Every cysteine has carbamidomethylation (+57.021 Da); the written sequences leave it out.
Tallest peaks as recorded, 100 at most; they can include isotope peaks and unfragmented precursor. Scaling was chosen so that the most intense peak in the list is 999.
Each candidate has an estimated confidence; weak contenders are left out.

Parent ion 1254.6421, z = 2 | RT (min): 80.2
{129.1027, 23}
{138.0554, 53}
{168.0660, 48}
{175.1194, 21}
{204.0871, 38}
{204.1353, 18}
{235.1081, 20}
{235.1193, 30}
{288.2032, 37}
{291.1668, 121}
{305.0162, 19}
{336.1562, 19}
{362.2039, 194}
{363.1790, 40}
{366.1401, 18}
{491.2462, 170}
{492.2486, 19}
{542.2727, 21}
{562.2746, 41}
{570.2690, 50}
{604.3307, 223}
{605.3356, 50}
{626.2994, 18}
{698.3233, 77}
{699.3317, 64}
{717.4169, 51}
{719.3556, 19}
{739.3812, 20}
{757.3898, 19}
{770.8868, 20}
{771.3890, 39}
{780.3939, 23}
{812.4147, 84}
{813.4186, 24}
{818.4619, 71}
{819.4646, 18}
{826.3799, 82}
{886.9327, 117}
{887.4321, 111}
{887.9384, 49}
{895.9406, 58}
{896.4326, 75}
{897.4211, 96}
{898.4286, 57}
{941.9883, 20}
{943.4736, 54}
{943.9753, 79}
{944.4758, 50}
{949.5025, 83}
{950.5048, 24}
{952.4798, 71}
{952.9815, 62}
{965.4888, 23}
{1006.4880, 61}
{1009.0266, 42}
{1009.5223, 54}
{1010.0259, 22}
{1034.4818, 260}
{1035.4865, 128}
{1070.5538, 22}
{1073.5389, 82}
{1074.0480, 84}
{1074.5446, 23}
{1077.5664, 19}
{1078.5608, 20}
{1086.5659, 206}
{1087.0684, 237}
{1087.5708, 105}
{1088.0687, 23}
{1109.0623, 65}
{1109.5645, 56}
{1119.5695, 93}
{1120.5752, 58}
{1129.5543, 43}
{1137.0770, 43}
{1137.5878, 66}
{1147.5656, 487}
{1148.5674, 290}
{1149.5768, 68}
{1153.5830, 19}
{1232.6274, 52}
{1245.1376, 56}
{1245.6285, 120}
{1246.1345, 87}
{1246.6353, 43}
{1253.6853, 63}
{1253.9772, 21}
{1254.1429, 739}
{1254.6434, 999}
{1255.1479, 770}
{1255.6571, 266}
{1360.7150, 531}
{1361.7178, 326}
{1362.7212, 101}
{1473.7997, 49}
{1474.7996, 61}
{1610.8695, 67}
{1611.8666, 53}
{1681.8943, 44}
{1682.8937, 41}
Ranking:
1. SFTPHQQAHIPNSIMTILEASGK picked at isotope +1: 0.90
Modifications: none
Explained intensity: 91%
Protein match: Symplekin (SYMPK, Q92797)
Taxon: Homo sapiens
Observed mass: 2507.270 Da (M+1 peak)
Labelled peaks:
129.1027  y1-H2O
204.1353  y2
235.1081  b2
235.1193  internal-PH
291.1668  y3
336.1562  b3
362.2039  y4
363.1790  internal-PHQ
491.2462  y5
492.2486  y5 iso1
542.2727  a5
562.2746  internal-PHQQA
570.2690  b5
604.3307  y6
605.3356  y6 iso1
698.3233  b6
699.3317  internal-PHQQAH
717.4169  y7
770.8868  b14-H2O 2+
771.3890  b14-H2O 2+ iso1
818.4619  y8
819.4646  y8 iso1
826.3799  b7
886.9327  b16-H2O 2+
887.4321  b16-H2O 2+ iso1
887.9384  b16-H2O 2+ iso2
895.9406  b16 2+
897.4211  b8
898.4286  b8 iso1
943.4736  b17-H2O 2+
943.9753  b17-H2O 2+ iso1
944.4758  b17-H2O 2+ iso2
949.5025  y9
950.5048  y9 iso1
952.4798  b17 2+
952.9815  b17 2+ iso1
1006.4880  a9
1009.0266  b18 2+
1009.5223  b18 2+ iso1
1010.0259  b18 2+ iso2
1034.4818  b9
1035.4865  b9 iso1
1073.5389  b19 2+
1074.0480  b19 2+ iso1
1074.5446  b19 2+ iso2
1077.5664  y20-H2O 2+
1086.5659  y20 2+
1087.0684  y20 2+ iso1
1087.5708  y20 2+ iso2
1088.0687  y20 2+ iso3
1109.0623  b20 2+
1109.5645  b20 2+ iso1
1119.5695  a10
1120.5752  a10 iso1
1129.5543  b10-H2O
1147.5656  b10
1148.5674  b10 iso1
1149.5768  b10 iso2
1245.1376  prec-H2O 2+
1245.6285  prec-NH3 2+
1246.1345  prec-NH3 2+ iso1
1246.6353  prec-NH3 2+ iso2
1254.1429  prec 2+
1254.6434  prec 2+ iso1
1255.1479  prec 2+ iso2
1255.6571  prec 2+ iso3
1360.7150  y13
1361.7178  y13 iso1
1362.7212  y13 iso2
1473.7997  y14
1474.7996  y14 iso1
1610.8695  y15
1611.8666  y15 iso1
1681.8943  y16
1682.8937  y16 iso1

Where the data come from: The sample material stems from Homo sapiens. Experimental condition: material: kidney tissue; method: LC-MS/MS, Q Exactive HF. Protease for the digest: trypsin. Precursors were fragmented using HCD.